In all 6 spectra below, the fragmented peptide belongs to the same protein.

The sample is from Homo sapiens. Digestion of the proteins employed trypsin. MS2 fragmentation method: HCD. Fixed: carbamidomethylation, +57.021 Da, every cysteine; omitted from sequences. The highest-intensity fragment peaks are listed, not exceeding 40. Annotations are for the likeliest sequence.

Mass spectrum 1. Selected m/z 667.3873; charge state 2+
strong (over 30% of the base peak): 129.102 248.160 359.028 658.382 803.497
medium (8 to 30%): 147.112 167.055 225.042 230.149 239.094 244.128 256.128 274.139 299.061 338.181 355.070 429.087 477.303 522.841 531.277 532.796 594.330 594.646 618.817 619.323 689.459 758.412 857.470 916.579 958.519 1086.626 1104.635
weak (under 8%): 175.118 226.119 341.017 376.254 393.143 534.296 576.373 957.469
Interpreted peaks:
ion	m/z
y1-H2O	129.102
y1	147.112
y2-H2O	230.149
int DK	244.128
y2	248.160
y3	376.254
y4	477.303
y9(2+)	522.841
b5	531.277
y5	576.373
b11(2+)	594.330
prec-H2O(2+)	658.382
y6	689.459
b7	758.412
y7	803.497
b8	857.470
y8	916.579
b9	958.519
Peptide call: SSDKLNLVTKTK, secure

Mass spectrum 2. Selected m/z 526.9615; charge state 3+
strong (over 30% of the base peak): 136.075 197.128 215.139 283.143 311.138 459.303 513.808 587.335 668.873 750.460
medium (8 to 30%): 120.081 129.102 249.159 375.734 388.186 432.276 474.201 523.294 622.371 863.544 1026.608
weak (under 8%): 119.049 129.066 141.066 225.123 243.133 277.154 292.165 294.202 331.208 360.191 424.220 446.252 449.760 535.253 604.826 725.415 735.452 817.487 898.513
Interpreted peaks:
ion	m/z
Imm-F	120.081
y1-H2O	129.102
Imm-Y	136.075
a2	215.139
b2-H2O	225.123
b2	243.133
int LY-CO	249.159
int LY	277.154
int YF-CO	283.143
int YK	292.165
y5(2+)	294.202
int YF	311.138
y6(2+)	375.734
b3-H2O	388.186
int LYF	424.220
y7(2+)	432.276
y10(3+)	446.252
y4	459.303
int YFY	474.201
y8(2+)	513.808
b4-H2O	535.253
y10(2+)	668.873
y11(2+)	725.415
y6	750.460
y7	863.544
y8	1026.608
Peptide call: ELYFYIYKGVRK, secure

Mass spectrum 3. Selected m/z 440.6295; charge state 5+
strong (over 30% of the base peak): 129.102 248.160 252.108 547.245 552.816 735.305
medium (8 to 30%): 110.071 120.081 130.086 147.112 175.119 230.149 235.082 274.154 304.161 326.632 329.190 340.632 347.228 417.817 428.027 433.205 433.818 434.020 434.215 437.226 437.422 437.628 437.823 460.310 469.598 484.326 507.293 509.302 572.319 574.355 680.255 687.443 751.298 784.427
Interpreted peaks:
ion	m/z
Imm-H	110.071
y1-H2O	129.102
y1-NH3	130.086
y1	147.112
y2-H2O	230.149
b2-NH3	235.082
y2	248.160
b2	252.108
b6(2+)	340.632
y3	347.228
y19(5+)	417.817
prec-NH3(5+)	437.226
y4	460.310
y13(3+)	469.598
y14(3+)	507.293
y9(2+)	509.302
y10(2+)	552.816
y5	574.355
b6	680.255
y6	687.443
Peptide call: NHSM(ox)GHISSKSSDKLNLVTK, secure

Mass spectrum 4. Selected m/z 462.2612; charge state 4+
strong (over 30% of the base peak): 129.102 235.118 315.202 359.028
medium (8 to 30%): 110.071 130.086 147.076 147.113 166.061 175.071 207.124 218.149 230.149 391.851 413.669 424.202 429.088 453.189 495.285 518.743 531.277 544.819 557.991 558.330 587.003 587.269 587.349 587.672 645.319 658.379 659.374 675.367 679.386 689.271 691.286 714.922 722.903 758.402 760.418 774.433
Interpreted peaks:
ion	m/z
y1-H2O	129.102
y1-NH3	130.086
a2	147.076
y1	147.113
b2	175.071
y2	218.149
int TK	230.149
y3	315.202
y9(2+)	495.285
b5	531.277
y10(2+)	544.819
y15(3+)	557.991
y15(3+) iso1	558.330
y16(3+)	587.003
b6	645.319
b12(2+)	658.379
y6	659.374
y13(2+)	714.922
b7	758.402
y7	760.418
Peptide call: SSDKLNLVTKTKTDPAK, secure

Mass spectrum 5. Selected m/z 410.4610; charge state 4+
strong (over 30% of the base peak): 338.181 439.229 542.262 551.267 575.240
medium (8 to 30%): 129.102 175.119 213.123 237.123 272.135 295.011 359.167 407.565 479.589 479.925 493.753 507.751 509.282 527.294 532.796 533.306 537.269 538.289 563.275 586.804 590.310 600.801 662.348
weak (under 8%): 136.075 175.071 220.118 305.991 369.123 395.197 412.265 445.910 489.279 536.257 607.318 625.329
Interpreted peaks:
ion	m/z
Imm-Y	136.075
y1	175.119
y3(2+)	220.118
b2	272.135
y2	338.181
b3	359.167
y3	439.229
y8(2+)	489.279
b9(2+)	507.751
y9(2+)	532.796
b10-H2O(2+)	542.262
b10(2+)	551.267
b5	575.240
y10(2+)	590.310
b11(2+)	600.801
y5-H2O	607.318
y5	625.329
Peptide call: RN(deam)STDSRPVSVTYR, secure

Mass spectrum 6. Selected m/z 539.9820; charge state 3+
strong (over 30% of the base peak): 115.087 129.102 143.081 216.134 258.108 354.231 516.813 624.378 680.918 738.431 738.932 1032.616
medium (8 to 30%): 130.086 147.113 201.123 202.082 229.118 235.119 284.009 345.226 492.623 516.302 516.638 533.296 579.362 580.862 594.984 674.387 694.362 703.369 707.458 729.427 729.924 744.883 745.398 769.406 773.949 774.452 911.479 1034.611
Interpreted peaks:
ion	m/z
a2	115.087
y1-H2O	129.102
y1-NH3	130.086
b2	143.081
y1	147.113
int LS	201.123
int SK	216.134
int DL	229.118
b3	258.108
y5(2+)	354.231
y12(3+)	492.623
y13(3+)	516.302
y13(3+) iso1	516.638
y8(2+)	516.813
y4	579.362
y9(2+)	580.862
y10(2+)	624.378
y11(2+)	680.918
y5	707.458
y12-H2O(2+)	729.427
y12-NH3(2+)	729.924
y12(2+)	738.431
y12(2+) iso1	738.932
y13(2+)	773.949
y13(2+) iso1	774.452
b9	911.479
y8	1032.616
Peptide call: AADLSKPIDKRIYK, secure

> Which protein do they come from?
WD repeat-containing protein 20 (WDR20, Q8TBZ3).

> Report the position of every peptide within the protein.
ELYFYIYKGVRK (72-83), AADLSKPIDKRIYK (84-97), RNSTDSRPVSVTYR (355-368), NHSMGHISSKSSDKLNLVTK (481-500), SSDKLNLVTKTK (491-502), SSDKLNLVTKTKTDPAK (491-507).

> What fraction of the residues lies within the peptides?
67 of 569 residues, which is 12%.